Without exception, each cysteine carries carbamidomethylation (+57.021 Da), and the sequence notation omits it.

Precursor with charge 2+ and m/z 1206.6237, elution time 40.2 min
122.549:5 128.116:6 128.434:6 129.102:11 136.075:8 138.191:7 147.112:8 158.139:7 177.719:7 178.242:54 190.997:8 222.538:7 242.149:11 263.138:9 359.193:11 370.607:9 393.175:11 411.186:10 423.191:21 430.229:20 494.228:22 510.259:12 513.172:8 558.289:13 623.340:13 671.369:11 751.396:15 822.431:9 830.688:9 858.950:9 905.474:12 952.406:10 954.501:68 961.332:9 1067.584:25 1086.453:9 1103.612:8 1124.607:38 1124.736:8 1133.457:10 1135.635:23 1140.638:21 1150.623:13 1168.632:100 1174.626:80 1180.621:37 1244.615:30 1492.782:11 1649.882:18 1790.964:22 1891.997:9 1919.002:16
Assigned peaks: 129.102 [y1-H2O], 147.112 [y1], 359.193 [y3-CH4SO], 411.186 [PPES internal], 423.191 [y3], 430.229 [y4-CH4SO], 494.228 [y4], 510.259 [PPESV internal], 558.289 [y5-CH4SO], 623.340 [PPESVL internal], 671.369 [y6-CH4SO], 954.501 [b8], 1067.584 [b9], 1140.638 [a10], 1150.623 [b10-H2O], 1168.632 [b10], 1174.626 [precursor-CH4SO^2+], 1180.621 [y11-CH4SO], 1244.615 [y11], 1790.964 [b16]
Possible sequences:
- VNRVELQDITPPESVLQAM[Oxidation]EK	very likely, 90%
Modifications: oxidation on M19 | Molecular formula: C103H174N28O36S | Error: -1.6 ppm | Share of listed intensity explained: 59% | Bond coverage: 7 of 20 | Order not fixed by the main ion series: V1-D8, P11-L16, M19-E20

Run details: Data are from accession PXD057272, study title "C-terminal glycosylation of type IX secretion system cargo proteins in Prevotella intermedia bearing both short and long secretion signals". The sample derives from Prevotella intermedia ATCC 25611 = DSM 20706. Digested with trypsin. Which instrument? Orbitrap Fusion Lumos.